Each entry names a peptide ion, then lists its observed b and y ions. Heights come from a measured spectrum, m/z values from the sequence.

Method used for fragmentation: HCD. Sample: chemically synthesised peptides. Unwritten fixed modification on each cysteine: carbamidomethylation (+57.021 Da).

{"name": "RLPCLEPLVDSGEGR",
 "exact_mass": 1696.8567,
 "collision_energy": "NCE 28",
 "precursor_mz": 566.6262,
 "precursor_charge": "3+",
 "mz": [175.119, 232.140, 264.142, 270.192, 320.684, 360.170, 361.183, 385.205, 418.204, 433.731, 465.238, 490.273, 505.237, 527.276, 539.807, 620.263, 640.360, 719.332, 769.403, 832.416, 929.469, 979.539, 1058.511, 1078.608],
 "intensity": [1.00, 6.00, 8.00, 7.00, 7.00, 3.00, 2.00, 18.01, 12.00, 21.00, 75.98, 6.00, 31.01, 36.01, 8.00, 73.00, 32.01, 54.00, 100.00, 11.00, 58.98, 21.00, 2.00, 2.00],
 "label": ["y1", "y2", "b4^2", "b2", "b5^2", "y7^2", "y3", "b6^2", "y4", "b7^2", "y9^2", "b8^2", "y5", "b4", "b9^2", "y6", "b5", "y7", "b6", "y8", "y9", "b8", "y10", "b9"]}

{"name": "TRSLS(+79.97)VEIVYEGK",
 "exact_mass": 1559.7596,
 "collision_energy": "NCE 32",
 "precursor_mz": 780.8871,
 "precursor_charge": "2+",
 "mz": [147.113, 204.134, 258.156, 333.177, 427.194, 483.736, 496.240, 533.271, 595.309, 708.393, 724.339, 837.435, 853.382, 966.466, 1065.534, 1228.597, 1357.640],
 "intensity": [33.01, 100.00, 14.00, 42.99, 7.00, 15.00, 89.01, 4.00, 38.99, 15.00, 7.00, 12.00, 38.99, 56.01, 66.02, 18.01, 20.00],
 "label": ["y1", "y2", "b2", "y3", "b7^2", "b8^2", "y4", "b9^2", "y5", "y6", "b6", "y7", "b7", "b8", "b9", "b10", "b11"]}

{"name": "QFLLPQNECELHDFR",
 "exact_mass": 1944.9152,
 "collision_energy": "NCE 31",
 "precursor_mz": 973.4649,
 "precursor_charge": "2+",
 "mz": [175.119, 276.134, 322.187, 389.218, 437.214, 502.302, 574.273, 687.357, 722.817, 816.400, 976.431, 1219.516, 1444.627, 1557.711],
 "intensity": [5.00, 49.00, 46.00, 87.99, 5.00, 4.00, 12.00, 4.00, 37.01, 3.00, 5.00, 14.00, 100.00, 6.00],
 "label": ["y1", "b2", "y2", "b3", "y3", "b4", "y4", "y5", "y11^2", "y6", "y7", "y9", "y11", "y12"]}

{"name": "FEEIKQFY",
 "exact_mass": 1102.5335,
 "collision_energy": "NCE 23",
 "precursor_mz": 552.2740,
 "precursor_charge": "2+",
 "mz": [182.081, 277.118, 329.150, 406.161, 457.208, 519.245, 585.303, 647.340, 698.387, 775.398, 827.430, 922.467, 956.472],
 "intensity": [85.01, 79.00, 15.00, 28.00, 5.00, 9.00, 32.01, 6.00, 26.00, 31.01, 100.00, 58.98, 23.00],
 "label": ["y1", "b2", "y2", "b3", "y3", "b4", "y4", "b5", "y5", "b6", "y6", "b7", "y7"]}

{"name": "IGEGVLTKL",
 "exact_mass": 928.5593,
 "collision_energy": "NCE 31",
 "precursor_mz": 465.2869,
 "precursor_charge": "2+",
 "mz": [132.102, 171.113, 260.197, 300.155, 357.177, 361.245, 456.245, 474.329, 573.397, 630.419, 759.461, 798.472, 816.483],
 "intensity": [31.01, 48.00, 43.99, 10.00, 7.00, 41.99, 10.00, 34.01, 8.00, 33.01, 28.00, 16.00, 100.00],
 "label": ["y1", "b2", "y2", "b3", "b4", "y3", "b5", "y4", "y5", "y6", "y7", "b8", "y8"]}

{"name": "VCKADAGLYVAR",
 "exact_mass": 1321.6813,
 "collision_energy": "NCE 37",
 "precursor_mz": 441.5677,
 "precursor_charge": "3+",
 "mz": [175.119, 246.156, 254.648, 260.106, 345.224, 459.238, 508.288, 574.265, 621.372, 678.393, 702.324, 749.430, 815.408, 864.457, 935.495],
 "intensity": [54.00, 42.99, 3.00, 10.00, 74.02, 4.00, 100.00, 5.00, 11.00, 14.00, 10.00, 15.00, 2.00, 8.00, 18.01],
 "label": ["y1", "y2", "y4^2", "b2", "y3", "b4", "y4", "b5", "y5", "y6", "b7", "y7", "b8", "y8", "y9"]}

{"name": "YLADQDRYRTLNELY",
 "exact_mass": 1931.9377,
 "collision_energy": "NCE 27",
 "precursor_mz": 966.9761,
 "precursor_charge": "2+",
 "mz": [182.081, 277.155, 295.165, 348.192, 463.219, 591.277, 614.328, 641.812, 671.841, 698.354, 706.304, 735.870, 755.376, 793.384, 819.897, 828.902, 876.439, 885.444, 908.484, 1025.469, 1071.547, 1227.648],
 "intensity": [3.00, 8.00, 4.00, 2.00, 2.00, 5.00, 54.98, 3.00, 2.00, 3.00, 6.00, 100.00, 5.00, 5.00, 37.01, 5.00, 21.00, 36.01, 2.00, 1.00, 4.00, 4.00],
 "label": ["y1", "b2", "y2", "b3", "b4", "b5", "y9^2", "b10^2", "y10^2", "b11^2", "b6", "y11^2", "b12^2", "y12^2", "b13^2", "y13^2", "b14^2", "y14^2", "y7", "b8", "y8", "y9"]}

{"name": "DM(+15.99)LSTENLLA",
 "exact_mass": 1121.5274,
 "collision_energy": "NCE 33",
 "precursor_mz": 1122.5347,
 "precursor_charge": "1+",
 "mz": [203.139, 263.070, 376.154, 463.186, 564.233, 693.276, 807.319, 920.403, 1033.487],
 "intensity": [1.00, 100.00, 64.99, 23.00, 3.00, 7.00, 11.00, 25.00, 1.00],
 "label": ["y2", "b2", "b3", "b4", "b5", "b6", "b7", "b8", "b9"]}

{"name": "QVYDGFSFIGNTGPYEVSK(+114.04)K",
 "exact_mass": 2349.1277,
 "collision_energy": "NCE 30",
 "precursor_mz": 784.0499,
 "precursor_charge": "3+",
 "mz": [147.113, 228.134, 389.251, 391.198, 476.283, 482.759, 506.225, 511.269, 561.793, 563.246, 575.351, 618.815, 703.867, 704.394, 710.314, 777.402, 797.346, 820.918, 867.457, 894.452, 922.963, 944.415, 964.510, 980.476, 1021.531, 1057.499, 1062.008, 1102.518, 1114.520, 1122.579, 1228.563, 1236.622, 1293.643, 1406.727, 1553.796],
 "intensity": [13.00, 38.99, 30.00, 8.00, 93.02, 62.99, 5.00, 21.00, 18.01, 3.00, 60.01, 7.00, 13.00, 52.98, 9.00, 8.00, 12.00, 13.00, 30.00, 5.00, 5.00, 15.00, 83.98, 5.00, 100.00, 5.00, 6.00, 3.00, 3.00, 30.00, 2.00, 15.00, 60.01, 11.00, 4.00],
 "label": ["y1", "b2", "y2", "b3", "y3", "y7^2", "b4", "y8^2", "y9^2", "b5", "y4", "y10^2", "y12^2", "y5", "b6", "y13^2", "b7", "y14^2", "y6", "y15^2", "y16^2", "b8", "y7", "y17^2", "y8", "b9", "y18^2", "b19^2", "b10", "y9", "b11", "y10", "y11", "y12", "y13"]}

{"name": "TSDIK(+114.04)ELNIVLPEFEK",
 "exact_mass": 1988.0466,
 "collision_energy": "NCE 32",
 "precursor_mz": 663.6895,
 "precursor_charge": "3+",
 "mz": [147.113, 189.087, 276.155, 304.114, 325.163, 381.705, 417.198, 423.224, 508.256, 552.266, 564.798, 649.319, 659.336, 762.403, 786.935, 788.378, 843.477, 861.472, 901.463, 974.556, 1015.505, 1088.599, 1128.589, 1201.683, 1227.658, 1330.725],
 "intensity": [4.00, 10.00, 3.00, 14.00, 7.00, 2.00, 4.00, 14.00, 5.00, 5.00, 5.00, 100.00, 6.00, 56.01, 3.00, 6.00, 2.00, 50.98, 8.00, 11.00, 18.99, 10.00, 10.00, 2.00, 3.00, 2.00],
 "label": ["y1", "b2", "y2", "b3", "y5^2", "y6^2", "b4", "y3", "b8^2", "y4", "b9^2", "y5", "b5", "y6", "y12^2", "b6", "y13^2", "y7", "b7", "y8", "b8", "y9", "b9", "y10", "b10", "y11"]}

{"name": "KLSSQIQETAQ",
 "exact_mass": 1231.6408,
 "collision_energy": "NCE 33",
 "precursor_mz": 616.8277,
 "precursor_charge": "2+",
 "mz": [147.076, 218.114, 242.186, 319.161, 329.218, 393.229, 448.204, 457.751, 508.275, 543.793, 544.309, 576.262, 657.393, 785.452, 914.494, 1015.542, 1086.579],
 "intensity": [100.00, 34.01, 3.00, 4.00, 3.00, 4.00, 2.00, 3.00, 3.00, 2.00, 9.00, 3.00, 16.00, 10.00, 9.00, 8.00, 9.00],
 "label": ["y1", "y2", "b2", "y3", "b3", "b7^2", "y4", "b8^2", "b9^2", "b10^2", "b5", "y5", "b6", "b7", "b8", "b9", "b10"]}

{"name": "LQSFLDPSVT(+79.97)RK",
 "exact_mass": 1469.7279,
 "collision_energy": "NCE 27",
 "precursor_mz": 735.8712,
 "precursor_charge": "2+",
 "mz": [147.113, 242.150, 303.214, 329.182, 476.250, 484.228, 571.784, 589.334, 615.300, 679.329, 704.361, 767.381, 882.408, 995.492, 1142.561, 1229.593],
 "intensity": [9.00, 56.01, 7.00, 18.99, 9.00, 4.00, 2.00, 9.00, 20.00, 4.00, 52.00, 100.00, 18.99, 14.00, 8.00, 33.01],
 "label": ["y1", "b2", "y2", "b3", "b4", "y3", "y9^2", "b5", "y10^2", "y11^2", "b6", "y6", "y7", "y8", "y9", "y10"]}

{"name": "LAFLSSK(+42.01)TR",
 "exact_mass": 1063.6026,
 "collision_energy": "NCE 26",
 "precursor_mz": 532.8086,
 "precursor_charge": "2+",
 "mz": [175.119, 185.128, 276.167, 332.197, 367.214, 440.748, 445.281, 446.272, 476.267, 533.304, 620.336, 733.420, 880.489, 951.526],
 "intensity": [2.00, 27.00, 4.00, 38.99, 3.00, 21.00, 5.00, 5.00, 2.00, 27.00, 100.00, 43.99, 47.00, 14.00],
 "label": ["y1", "b2", "y2", "b3", "y6^2", "y7^2", "b4", "y3", "y8^2", "y4", "y5", "y6", "y7", "y8"]}

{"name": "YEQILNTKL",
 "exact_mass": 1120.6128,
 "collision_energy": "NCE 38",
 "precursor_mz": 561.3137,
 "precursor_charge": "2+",
 "mz": [132.102, 260.197, 293.113, 361.245, 421.172, 475.287, 588.372, 701.456, 829.514, 958.557, 990.525],
 "intensity": [18.01, 100.00, 68.99, 40.99, 46.00, 54.00, 49.00, 21.00, 11.00, 8.00, 4.00],
 "label": ["y1", "y2", "b2", "y3", "b3", "y4", "y5", "y6", "y7", "y8", "b8"]}